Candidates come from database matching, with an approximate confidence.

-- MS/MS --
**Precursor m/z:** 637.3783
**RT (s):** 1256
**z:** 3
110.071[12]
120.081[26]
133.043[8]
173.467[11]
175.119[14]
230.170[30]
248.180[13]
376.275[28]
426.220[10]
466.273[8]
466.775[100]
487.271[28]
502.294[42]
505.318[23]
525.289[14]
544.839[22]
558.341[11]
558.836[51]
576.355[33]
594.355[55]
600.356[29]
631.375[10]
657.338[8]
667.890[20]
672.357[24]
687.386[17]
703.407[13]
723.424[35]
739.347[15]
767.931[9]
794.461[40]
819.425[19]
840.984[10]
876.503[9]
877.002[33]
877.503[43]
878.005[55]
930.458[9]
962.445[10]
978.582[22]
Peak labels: imm F (120.081), intact tag (230.170), y(1) (376.275), b(4)++ (466.775), b(5)++ (502.294), y(2) (505.318), y(3)-H2O (558.341), b(6)++ (558.836), y(3) (576.355), b(7)++ (594.355), precursor-H2O+++ (631.375), b(8)++ (667.890), b(9)++ (703.407), y(4) (723.424), b(10)++ (767.931), y(5) (794.461), y(7) (978.582)
Sequence: [TMT6plex]-TK[TMT6plex]EDAIAFAEK[TMT6plex] [0.99]
Chemical formula: C78[13C]12H147N16[15N]3O25
Theoretical neutral mass: 1909.1129 Da
Error: +0.1 ppm
Share of listed intensity explained: 57%
Bond coverage: 7 of 10
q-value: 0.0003
Protein: NADH dehydrogenase [ubiquinone] iron-sulfur protein 4, mitochondrial (CTHT_0039340, G0S3Y7)
Location: 163-173
Observed mass: 1909.113 Da
Residues whose order the peaks leave open: T1-D4

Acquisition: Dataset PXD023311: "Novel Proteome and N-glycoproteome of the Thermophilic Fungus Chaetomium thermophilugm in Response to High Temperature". Organism(s): Thermochaetoides thermophila. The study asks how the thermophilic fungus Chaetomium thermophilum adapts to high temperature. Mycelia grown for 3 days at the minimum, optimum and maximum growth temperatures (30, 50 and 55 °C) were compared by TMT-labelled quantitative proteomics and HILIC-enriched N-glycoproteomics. The sample: strain: CGMCC 3.17990; material: mycelium; medium: CCM medium; time: 3 days growth; temperature: 30, 50 and 55 °C mixed in one TMT set; fraction: 18. Digestion of the proteins employed trypsin. Note that the data were acquired on Q Exactive Plus with HCD fragmentation.